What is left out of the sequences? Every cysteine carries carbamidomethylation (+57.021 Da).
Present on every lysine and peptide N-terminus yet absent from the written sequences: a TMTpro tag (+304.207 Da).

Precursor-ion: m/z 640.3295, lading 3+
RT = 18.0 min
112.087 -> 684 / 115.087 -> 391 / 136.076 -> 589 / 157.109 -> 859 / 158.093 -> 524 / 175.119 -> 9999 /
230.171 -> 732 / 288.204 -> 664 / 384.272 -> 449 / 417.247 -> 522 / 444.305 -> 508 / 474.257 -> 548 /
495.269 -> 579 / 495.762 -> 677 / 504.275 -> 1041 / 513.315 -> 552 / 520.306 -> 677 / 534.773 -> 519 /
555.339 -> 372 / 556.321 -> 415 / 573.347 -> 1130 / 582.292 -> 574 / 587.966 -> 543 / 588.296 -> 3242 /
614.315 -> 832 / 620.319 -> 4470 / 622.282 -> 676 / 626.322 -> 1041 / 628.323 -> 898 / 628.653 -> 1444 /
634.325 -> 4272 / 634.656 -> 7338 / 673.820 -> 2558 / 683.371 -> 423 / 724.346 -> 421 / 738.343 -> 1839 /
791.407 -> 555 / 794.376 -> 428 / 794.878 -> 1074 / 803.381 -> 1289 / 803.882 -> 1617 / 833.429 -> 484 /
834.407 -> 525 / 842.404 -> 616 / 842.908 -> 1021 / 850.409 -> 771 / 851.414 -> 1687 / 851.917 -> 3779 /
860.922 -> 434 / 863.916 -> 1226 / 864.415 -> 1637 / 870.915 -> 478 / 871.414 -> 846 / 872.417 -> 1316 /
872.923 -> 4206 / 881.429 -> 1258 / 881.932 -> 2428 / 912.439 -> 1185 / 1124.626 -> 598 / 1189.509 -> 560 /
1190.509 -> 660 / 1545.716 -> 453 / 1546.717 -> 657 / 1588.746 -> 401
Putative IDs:
1. TNYNDRYDEIRR	99%
Modified residues: only the fixed ones; Chemical formula: C75[13C]7H128N24[15N]2O27; Bond coverage: 8 of 11; Species: Mus musculus; Precursor neutral mass: 1917.967 Da
Assignments: 112.09 -> imm R-NH3, 136.08 -> imm Y, 157.11 -> y1-H2O, 158.09 -> y1-NH3, 175.12 -> y1, 444.31 -> y3, 495.27 -> y7-H2O++, 495.76 -> y7-NH3++, 504.28 -> y7++, 520.31 -> b2, 534.77 -> b6++, 555.34 -> y4-H2O, 556.32 -> y4-NH3, 573.35 -> y4, 634.33 -> parent-H2O+++, 634.66 -> parent-NH3+++, 673.82 -> b8++, 683.37 -> b3, 738.34 -> b9++, 794.88 -> b10++, 833.43 -> y6-H2O, 834.41 -> y6-NH3, 864.42 -> b11-NH3++, 912.44 -> b5, 1588.75 -> b10

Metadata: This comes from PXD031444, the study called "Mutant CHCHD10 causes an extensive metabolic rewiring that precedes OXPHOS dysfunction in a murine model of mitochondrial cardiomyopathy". The origin of the sample is Mus musculus. Experimental condition: material: heart. Digestion: trypsin. Instrument: Orbitrap Fusion Lumos; fragmentation: HCD.